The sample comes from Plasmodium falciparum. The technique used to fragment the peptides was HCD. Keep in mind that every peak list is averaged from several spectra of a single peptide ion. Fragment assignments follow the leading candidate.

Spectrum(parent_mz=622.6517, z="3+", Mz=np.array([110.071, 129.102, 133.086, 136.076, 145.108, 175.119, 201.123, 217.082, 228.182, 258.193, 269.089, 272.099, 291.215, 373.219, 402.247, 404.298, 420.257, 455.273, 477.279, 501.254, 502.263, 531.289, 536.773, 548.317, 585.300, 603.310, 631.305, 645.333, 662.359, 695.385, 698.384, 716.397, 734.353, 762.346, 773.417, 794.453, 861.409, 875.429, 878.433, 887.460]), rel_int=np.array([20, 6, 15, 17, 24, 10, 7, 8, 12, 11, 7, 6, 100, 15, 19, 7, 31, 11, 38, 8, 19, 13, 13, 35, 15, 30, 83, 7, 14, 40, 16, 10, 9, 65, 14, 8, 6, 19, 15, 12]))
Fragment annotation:
291.215 → y1
420.257 → y2
548.317 → y3
662.359 → y4
878.433 → y6
258.193 → b1
373.219 → b2
502.263 → b3
631.305 → b4
762.346 → b5
875.429 → b6
402.247 → y2-H2O
531.289 → y3-NH3
645.333 → y4-NH3
861.409 → y6-NH3
603.310 → a4
734.353 → a5
201.123 → internal LS
217.082 → internal SE
145.108 → intact tag
Assignment: [iTRAQ4plex]-LDEEMLLSENQEK[iTRAQ4plex], 0.99
Monoisotopic mass: 1864.9332 Da | Intensity explained: 65% | Cleavages seen: 11 of 12 | Residues whose order the peaks leave open: S8-E9